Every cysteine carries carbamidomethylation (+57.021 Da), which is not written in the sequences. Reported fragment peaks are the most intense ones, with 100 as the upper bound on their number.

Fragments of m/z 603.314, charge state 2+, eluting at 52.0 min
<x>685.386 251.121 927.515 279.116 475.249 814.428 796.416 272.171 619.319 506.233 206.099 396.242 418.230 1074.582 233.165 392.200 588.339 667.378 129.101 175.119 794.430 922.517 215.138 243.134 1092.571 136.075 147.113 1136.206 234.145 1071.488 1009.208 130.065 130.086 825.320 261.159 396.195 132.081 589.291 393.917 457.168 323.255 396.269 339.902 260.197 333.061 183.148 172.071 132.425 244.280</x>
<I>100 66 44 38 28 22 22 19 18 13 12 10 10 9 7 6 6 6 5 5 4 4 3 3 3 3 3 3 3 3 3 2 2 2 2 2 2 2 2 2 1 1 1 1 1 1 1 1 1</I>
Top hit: MFIEPLGPSSK
Assignment confidence: firm
Modifications: none
Explained intensity: 76%
Cleavages seen: 9 of 10
Protein's organism: Schistosoma mansoni
Neutral mass: 1204.613 Da
Annotation:
mz,ion
147.11,y1
234.15,y2
418.23,y4
475.25,y5
588.34,y6
685.39,y7
814.43,y8
927.52,y9
1074.58,y10
279.12,b2
392.20,b3
129.10,y1-H2O
130.09,y1-NH3
667.38,y7-H2O
796.42,y8-H2O
251.12,a2
215.14,int. IE-CO
233.17,int. FI-CO
243.13,int. IE
261.16,int. FI

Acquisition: Sample species: Schistosoma mansoni. Recorded for this sample: material: esophageal fragment of adult worm; time: adult, 45 days after mouse infection. Enzymatic digestion was performed using trypsin. Instrument: Q Exactive HF.